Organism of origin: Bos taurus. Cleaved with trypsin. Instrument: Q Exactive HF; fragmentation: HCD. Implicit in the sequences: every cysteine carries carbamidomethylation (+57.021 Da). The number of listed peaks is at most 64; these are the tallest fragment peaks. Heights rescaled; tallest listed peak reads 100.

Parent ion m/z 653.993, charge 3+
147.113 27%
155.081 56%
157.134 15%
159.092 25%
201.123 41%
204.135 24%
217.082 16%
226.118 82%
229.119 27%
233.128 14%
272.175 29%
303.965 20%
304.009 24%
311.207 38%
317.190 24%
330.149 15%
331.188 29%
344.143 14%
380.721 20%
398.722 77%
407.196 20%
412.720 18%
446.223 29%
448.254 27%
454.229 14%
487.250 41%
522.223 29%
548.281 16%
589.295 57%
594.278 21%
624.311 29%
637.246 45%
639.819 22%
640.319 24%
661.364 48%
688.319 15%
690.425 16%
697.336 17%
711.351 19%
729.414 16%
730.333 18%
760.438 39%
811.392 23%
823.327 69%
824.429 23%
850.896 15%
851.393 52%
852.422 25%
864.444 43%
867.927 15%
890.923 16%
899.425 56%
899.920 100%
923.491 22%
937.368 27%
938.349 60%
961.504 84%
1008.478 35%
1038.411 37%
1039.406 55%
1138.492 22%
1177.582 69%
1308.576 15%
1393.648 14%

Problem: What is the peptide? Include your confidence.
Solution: GPALDIDTPDIDIHGPEGK
Reliability: 0.99
Next best: -

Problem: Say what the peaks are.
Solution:
- 147.113: y1
- 204.135: y2
- 487.250: y5
- 624.311: y6
- 852.422: y8
- 1177.582: y11
- 589.295: y11^2
- 639.819: y12^2
- 1393.648: y13
- 697.336: y13^2
- 811.392: y15^2
- 867.927: y16^2
- 155.081: b2
- 226.118: b3
- 454.229: b5
- 344.143: internal DID
- 640.319: y12^2 iso1
Further peaks fit a co-eluting peptide: YPIEHGIITNWDDMEK [z=3] - y3 407.196, y4 522.223, y5 637.246, y6 823.327, b8 923.491, y7 937.368